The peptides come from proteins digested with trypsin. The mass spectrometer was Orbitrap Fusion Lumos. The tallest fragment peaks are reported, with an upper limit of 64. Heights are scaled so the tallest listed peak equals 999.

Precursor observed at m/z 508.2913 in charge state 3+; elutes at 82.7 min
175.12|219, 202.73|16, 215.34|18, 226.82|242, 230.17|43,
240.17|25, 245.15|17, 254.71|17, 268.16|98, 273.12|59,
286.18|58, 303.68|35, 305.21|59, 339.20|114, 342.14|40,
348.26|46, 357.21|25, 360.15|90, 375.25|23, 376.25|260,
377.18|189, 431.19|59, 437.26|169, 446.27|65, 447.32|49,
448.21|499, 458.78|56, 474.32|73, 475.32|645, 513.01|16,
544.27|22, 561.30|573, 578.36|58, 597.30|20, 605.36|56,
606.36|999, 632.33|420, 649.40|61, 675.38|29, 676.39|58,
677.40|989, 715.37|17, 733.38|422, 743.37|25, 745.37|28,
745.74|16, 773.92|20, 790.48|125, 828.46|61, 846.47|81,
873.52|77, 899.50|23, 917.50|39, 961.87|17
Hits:
#1 (tmtpro)-AVMALTALASDR (0.99)
Modifications: a TMTpro tag on the N-terminus | Bond coverage: 10 of 11 | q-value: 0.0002 | Neutral mass: 1521.852 Da
Interpreted peaks:
175.12|219 = y1, 202.73|16 = unassigned, 215.34|18 = unassigned, 226.82|242 = unassigned, 230.17|43 = unassigned,
240.17|25 = unassigned, 245.15|17 = unassigned, 254.71|17 = unassigned, 268.16|98 = int. ALT-H2O, 273.12|59 = y2-NH3,
286.18|58 = int. ALT, 303.68|35 = unassigned, 305.21|59 = cleaved tag, 339.20|114 = unassigned, 342.14|40 = unassigned,
348.26|46 = a1, 357.21|25 = int. ALTA, 360.15|90 = y3-NH3, 375.25|23 = unassigned, 376.25|260 = b1,
377.18|189 = y3, 431.19|59 = y4-NH3, 437.26|169 = unassigned, 446.27|65 = unassigned, 447.32|49 = a2,
448.21|499 = y4, 458.78|56 = unassigned, 474.32|73 = unassigned, 475.32|645 = b2, 513.01|16 = unassigned,
544.27|22 = y5-NH3, 561.30|573 = y5, 578.36|58 = a3, 597.30|20 = unassigned, 605.36|56 = unassigned,
606.36|999 = b3, 632.33|420 = y6, 649.40|61 = a4, 675.38|29 = unassigned, 676.39|58 = unassigned,
677.40|989 = b4, 715.37|17 = y7-H2O, 733.38|422 = y7, 743.37|25 = unassigned, 745.37|28 = unassigned,
745.74|16 = unassigned, 773.92|20 = unassigned, 790.48|125 = b5, 828.46|61 = y8-H2O, 846.47|81 = y8,
873.52|77 = b6-H2O, 899.50|23 = y9-H2O, 917.50|39 = y9, 961.87|17 = unassigned